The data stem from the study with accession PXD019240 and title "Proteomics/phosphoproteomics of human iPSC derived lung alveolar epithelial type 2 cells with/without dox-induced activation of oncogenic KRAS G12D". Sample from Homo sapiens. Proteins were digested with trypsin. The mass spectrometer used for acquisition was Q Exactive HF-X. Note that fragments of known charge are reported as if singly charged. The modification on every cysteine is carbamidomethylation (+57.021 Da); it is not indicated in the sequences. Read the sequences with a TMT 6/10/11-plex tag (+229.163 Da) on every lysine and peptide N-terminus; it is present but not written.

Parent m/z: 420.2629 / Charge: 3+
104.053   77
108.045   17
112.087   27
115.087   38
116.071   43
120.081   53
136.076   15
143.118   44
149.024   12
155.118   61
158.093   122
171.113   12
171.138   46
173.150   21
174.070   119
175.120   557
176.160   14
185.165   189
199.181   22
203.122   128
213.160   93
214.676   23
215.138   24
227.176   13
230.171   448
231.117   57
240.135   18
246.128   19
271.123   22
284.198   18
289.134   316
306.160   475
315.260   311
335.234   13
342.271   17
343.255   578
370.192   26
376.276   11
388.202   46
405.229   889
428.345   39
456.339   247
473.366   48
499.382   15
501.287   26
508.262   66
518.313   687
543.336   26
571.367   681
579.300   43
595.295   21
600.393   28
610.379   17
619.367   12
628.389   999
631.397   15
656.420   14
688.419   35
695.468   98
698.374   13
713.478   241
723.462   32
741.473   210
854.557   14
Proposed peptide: IIDGLLVMR, probability 0.99
Modified residues: only the fixed ones; Elemental formula: C54[13C]4H104N13[15N]O14S; Precursor mass error: -1.0 ppm; Share of listed intensity explained: 89%; Cleavages seen: 8 of 8; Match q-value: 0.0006; Measured neutral mass: 1257.767 Da
Peak assignments: M immonium = 104.053 | R-NH3 immonium = 112.087 | GL-CO internal = 143.118 | y1-NH3 = 158.093 | GL internal = 171.113 | y1 = 175.120 | LV-CO internal = 185.165 | LL-CO internal = 199.181 | VM-CO internal = 203.122 | LV internal = 213.160 | LL internal = 227.176 | cleaved tag = 230.171 | VM internal = 231.117 | GLL internal = 284.198 | y2-NH3 = 289.134 | y2 = 306.160 | a1 = 315.260 | b1 = 343.255 | y3-NH3 = 388.202 | y3 = 405.229 | a2 = 428.345 | b2 = 456.339 | y4-NH3 = 501.287 | y4 = 518.313 | b3 = 571.367 | a4 = 600.393 | b4-H2O = 610.379 | b4 = 628.389 | y5 = 631.397 | y6 = 688.419 | a5 = 713.478 | b5-H2O = 723.462 | b5 = 741.473 | b6 = 854.557